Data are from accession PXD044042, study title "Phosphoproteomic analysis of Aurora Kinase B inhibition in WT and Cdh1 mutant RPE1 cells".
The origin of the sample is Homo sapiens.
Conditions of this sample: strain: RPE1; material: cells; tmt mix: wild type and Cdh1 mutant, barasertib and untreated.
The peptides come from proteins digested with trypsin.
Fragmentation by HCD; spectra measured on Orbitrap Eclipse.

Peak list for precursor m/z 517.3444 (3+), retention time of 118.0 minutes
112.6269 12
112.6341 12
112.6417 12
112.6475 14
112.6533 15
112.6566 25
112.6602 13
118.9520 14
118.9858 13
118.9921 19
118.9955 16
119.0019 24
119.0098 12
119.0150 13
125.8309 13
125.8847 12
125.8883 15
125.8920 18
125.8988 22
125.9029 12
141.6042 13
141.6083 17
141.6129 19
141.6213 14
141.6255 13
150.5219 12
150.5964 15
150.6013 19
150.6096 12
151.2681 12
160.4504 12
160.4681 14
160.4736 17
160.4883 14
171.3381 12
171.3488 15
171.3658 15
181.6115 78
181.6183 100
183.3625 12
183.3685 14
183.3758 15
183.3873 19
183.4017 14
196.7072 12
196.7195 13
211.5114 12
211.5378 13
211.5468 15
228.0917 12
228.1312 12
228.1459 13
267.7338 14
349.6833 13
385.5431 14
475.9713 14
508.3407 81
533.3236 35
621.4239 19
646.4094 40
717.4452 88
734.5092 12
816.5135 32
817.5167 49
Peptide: [+304.2071]-IDLAVLLGK[+304.2071] 0.99
Modified residues: a TMTpro tag on the N-terminus and a TMTpro tag on K9 | Theoretical neutral mass: 1549.0100 Da | Backbone bonds with an ion: 6 of 8 | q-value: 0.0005 | From protein: Ubiquitin-associated protein 2-like (UBAP2L, Q14157) | Taxon: Homo sapiens | Order not shown by the fragments: I1-D2, G8-K9
Fragment matches: 717.4452: b4 | 508.3407: y2 | 646.4094: b3 | 533.3236: b2 | 816.5135: b5 | 621.4239: y3 | 734.5092: y4